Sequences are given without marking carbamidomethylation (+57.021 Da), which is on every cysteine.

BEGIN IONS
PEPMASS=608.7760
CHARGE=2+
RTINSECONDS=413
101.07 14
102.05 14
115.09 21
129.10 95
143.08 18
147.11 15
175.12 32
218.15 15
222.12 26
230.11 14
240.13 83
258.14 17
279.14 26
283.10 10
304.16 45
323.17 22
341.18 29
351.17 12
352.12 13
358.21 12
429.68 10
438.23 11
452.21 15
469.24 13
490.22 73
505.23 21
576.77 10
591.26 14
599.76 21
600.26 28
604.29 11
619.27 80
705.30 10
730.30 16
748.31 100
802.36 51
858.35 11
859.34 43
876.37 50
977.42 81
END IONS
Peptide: (pyro)-QKTQEEGEER (prob. 0.99)
Molecular formula: C48H77N15O22; Calculated mass: 1215.5368 Da; Precursor mass error: +0.6 ppm; Matched intensity: 69%; Cleavages seen: 7 of 9; Protein: Diablo IAP-binding mitochondrial protein (DIABLO, Q9NR28); Organism: Homo sapiens; Order not shown by the fragments: Q1-K2, G7-E8
Matched peaks:
- 175.12: y1 +R
- 304.16: y2 +E
- 490.22: y4 +GE
- 619.27: y5 +E
- 748.31: y6 +E
- 876.37: y7 +Q
- 977.42: y8 +T
- 240.13: b2 +(pyro)-QK
- 341.18: b3 +T
- 469.24: b4 +Q
- 730.30: y6-H2O
- 858.35: y7-H2O
- 859.34: y7-NH3
- 429.68: y7-H2O^2+
- 222.12: b2-H2O
- 323.17: b3-H2O
- 452.21: b4-NH3
- 599.76: p-H2O^2+
- 600.26: p-NH3^2+
- 230.11: internal TQ
- 358.21: internal KTQ
- 101.07: Imm-Q
- 102.05: Imm-E

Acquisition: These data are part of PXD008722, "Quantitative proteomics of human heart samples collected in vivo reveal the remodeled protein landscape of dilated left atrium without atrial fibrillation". The origin of the sample is Homo sapiens. Sample details: material: right atrium biopsy; clinical group: mitral valve regurgitation; fraction: 2. Digestion of the proteins employed trypsin. The mass spectrometer used was Q Exactive, with HCD as the fragmentation method.